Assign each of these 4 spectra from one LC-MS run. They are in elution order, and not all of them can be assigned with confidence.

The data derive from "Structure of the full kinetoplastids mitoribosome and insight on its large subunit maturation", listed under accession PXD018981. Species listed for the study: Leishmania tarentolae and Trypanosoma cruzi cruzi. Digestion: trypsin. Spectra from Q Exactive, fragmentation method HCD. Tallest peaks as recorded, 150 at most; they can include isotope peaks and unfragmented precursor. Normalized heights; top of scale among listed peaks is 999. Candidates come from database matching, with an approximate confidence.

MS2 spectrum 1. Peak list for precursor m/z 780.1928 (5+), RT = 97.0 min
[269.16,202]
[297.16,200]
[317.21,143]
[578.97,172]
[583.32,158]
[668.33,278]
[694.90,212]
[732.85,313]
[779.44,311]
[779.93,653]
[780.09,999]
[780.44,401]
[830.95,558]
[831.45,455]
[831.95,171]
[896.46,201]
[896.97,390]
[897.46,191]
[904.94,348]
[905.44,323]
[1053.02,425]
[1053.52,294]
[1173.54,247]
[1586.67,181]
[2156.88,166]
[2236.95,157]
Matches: {"FPKAQAYLTRPSASAAMPGAAGSSLEGAGSYGGAQQQRR at M+1": 0.60}
What each peak is: 668.33 [y13²⁺], 732.85 [y14²⁺], 904.94 [y18²⁺], 1053.02 [y22²⁺], 830.95 [b16²⁺], 896.46 [b17²⁺], 297.16 [internal PGAA], 831.45 [b16²⁺ isotope], 831.95 [b16²⁺ 2nd isotope], 896.97 [b17²⁺ isotope], 897.46 [b17²⁺ 2nd isotope], 905.44 [y18²⁺ isotope], 1053.52 [y22²⁺ isotope]

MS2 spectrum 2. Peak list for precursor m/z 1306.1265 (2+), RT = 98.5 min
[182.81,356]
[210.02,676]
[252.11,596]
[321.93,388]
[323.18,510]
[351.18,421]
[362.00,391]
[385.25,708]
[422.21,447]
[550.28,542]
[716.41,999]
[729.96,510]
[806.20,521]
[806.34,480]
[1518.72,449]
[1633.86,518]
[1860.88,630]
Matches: {"GHGVAQAELDDESTDGVAAAPAYPLR at M+1": 0.90}
Molecular formula: C111H172N32O41 | Protein: Uncharacterized protein (LtaPh_2316300, A0A640KGG8) | Residues: 148-173 | Organism: Leishmania tarentolae | Residues the ladder does not order: G1-G3, Q6-E8, L9-A20, P21-Y23, P24-R26
What each peak is: 385.25 [y3], 716.41 [y6], 1860.88 [y18], 252.11 [b3], 351.18 [b4], 422.21 [b5]

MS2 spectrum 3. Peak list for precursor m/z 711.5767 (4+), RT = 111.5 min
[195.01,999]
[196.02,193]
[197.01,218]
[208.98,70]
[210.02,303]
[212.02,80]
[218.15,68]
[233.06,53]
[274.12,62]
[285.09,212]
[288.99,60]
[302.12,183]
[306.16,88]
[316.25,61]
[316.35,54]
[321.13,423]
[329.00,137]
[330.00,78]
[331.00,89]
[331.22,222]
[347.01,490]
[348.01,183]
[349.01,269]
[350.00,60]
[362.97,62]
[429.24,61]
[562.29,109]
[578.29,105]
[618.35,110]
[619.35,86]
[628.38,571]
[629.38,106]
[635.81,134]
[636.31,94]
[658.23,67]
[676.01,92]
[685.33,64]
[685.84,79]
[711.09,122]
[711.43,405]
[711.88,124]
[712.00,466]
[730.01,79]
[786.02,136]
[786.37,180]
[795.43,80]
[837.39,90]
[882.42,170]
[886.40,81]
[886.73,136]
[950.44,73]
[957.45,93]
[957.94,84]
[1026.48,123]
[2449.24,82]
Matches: {"SVWDPAHHN[+0.9840]ENWVDSYSTSIADRR": 0.45, "SVWDPAHHNEN[+0.9840]WVDSYSTSIADRR": 0.30, "SVWDPAHHNENWVDSYSTSIADRR at M+1": 0.10}
Protein: Uncharacterized protein (LtaPh_1504100, A0A640KC04) | Residues: 16-39 | Organism: Leishmania tarentolae
What each peak is for the leading candidate: 331.22 [y2], 578.29 [y10²⁺], 635.81 [y11²⁺], 685.33 [y12²⁺], 786.02 [y20³⁺], 886.40 [y22³⁺], 636.31 [y11²⁺ isotope], 685.84 [y12²⁺ isotope], 886.73 [y22³⁺ isotope]

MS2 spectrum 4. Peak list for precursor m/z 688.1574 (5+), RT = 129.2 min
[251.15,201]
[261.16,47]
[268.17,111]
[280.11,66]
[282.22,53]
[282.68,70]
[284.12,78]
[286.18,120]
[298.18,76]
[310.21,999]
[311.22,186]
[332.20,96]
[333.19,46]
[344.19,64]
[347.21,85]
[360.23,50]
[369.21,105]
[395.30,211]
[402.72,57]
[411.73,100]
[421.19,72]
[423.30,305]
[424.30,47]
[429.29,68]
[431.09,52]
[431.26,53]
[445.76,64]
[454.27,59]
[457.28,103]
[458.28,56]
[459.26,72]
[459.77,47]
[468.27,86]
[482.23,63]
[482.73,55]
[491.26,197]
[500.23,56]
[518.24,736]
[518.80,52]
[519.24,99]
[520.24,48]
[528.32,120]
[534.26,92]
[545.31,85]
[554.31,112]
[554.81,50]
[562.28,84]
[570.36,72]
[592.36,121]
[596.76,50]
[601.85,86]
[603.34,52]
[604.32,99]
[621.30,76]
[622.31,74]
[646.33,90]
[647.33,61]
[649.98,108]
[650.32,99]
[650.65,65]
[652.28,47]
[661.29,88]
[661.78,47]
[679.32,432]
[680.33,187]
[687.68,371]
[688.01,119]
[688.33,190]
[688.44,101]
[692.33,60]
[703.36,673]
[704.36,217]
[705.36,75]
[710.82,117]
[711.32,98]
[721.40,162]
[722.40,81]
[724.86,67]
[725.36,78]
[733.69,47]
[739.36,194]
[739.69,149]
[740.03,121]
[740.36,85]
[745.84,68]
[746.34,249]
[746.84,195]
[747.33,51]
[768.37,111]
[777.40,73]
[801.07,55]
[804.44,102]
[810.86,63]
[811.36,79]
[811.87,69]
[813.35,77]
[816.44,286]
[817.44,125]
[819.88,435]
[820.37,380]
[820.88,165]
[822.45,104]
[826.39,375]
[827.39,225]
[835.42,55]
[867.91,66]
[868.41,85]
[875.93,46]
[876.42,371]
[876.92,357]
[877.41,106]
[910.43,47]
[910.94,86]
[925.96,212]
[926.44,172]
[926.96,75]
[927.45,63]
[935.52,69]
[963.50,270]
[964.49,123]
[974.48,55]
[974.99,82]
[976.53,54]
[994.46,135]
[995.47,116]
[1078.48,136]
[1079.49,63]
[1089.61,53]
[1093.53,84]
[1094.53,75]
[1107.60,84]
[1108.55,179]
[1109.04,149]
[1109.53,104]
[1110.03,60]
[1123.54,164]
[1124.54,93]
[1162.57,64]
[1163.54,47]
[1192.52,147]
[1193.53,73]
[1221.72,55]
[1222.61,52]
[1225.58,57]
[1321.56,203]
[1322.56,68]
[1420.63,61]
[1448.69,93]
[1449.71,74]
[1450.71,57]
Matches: {"HLKNVETLTALPEGLHSFPEVC[+57.0215]FIGKPGC[+57.0215]GK at M+1": 0.99}
Molecular formula: C154H243N41O44S2 | Protein: G domain-containing protein (LtaPh_3232400, A0A640KQH9) | Residues: 67-97 | Organism: Leishmania tarentolae | Residues the ladder does not order: H1-L2, K3-V5, P12-L15, H16-F18, P19-E20, G28-K31
What each peak is: 421.19 [y4], 518.24 [y5], 646.33 [y6], 703.36 [y7], 816.44 [y8], 963.50 [y9], 1123.54 [y10], 562.28 [y10²⁺], 1222.61 [y11], 1448.69 [y13], 724.86 [y13²⁺], 910.43 [y16²⁺], 739.36 [y20³⁺], 251.15 [b2], 592.36 [b5], 721.40 [b6], 822.45 [b7], 411.73 [b7²⁺], 935.52 [b8], 468.27 [b8²⁺], 518.80 [b9²⁺], 1107.60 [b10], 554.31 [b10²⁺], 804.44 [b7-H2O], 402.72 [b7-H2O²⁺], 459.26 [b8-H2O²⁺], 1089.61 [b10-H2O], 545.31 [b10-H2O²⁺], 601.85 [b11-H2O²⁺], 268.17 [internal LTA-H2O], 284.12 [internal PEG], 286.18 [internal LTA], 621.30 [internal PEGLHS], 459.77 [b8-H2O²⁺ isotope], 519.24 [y5 isotope], 520.24 [y5 2nd isotope], 554.81 [b10²⁺ isotope], 622.31 [internal PEGLHS isotope], 647.33 [y6 isotope], 704.36 [y7 isotope], 705.36 [y7 2nd isotope], 722.40 [b6 isotope], 725.36 [y13²⁺ isotope], 739.69 [y20³⁺ isotope], 740.03 [y20³⁺ 2nd isotope], 740.36 [y20³⁺ 3rd isotope], 817.44 [y8 isotope], 910.94 [y16²⁺ isotope], 1124.54 [y10 isotope], 1449.71 [y13 isotope], 1450.71 [y13 2nd isotope]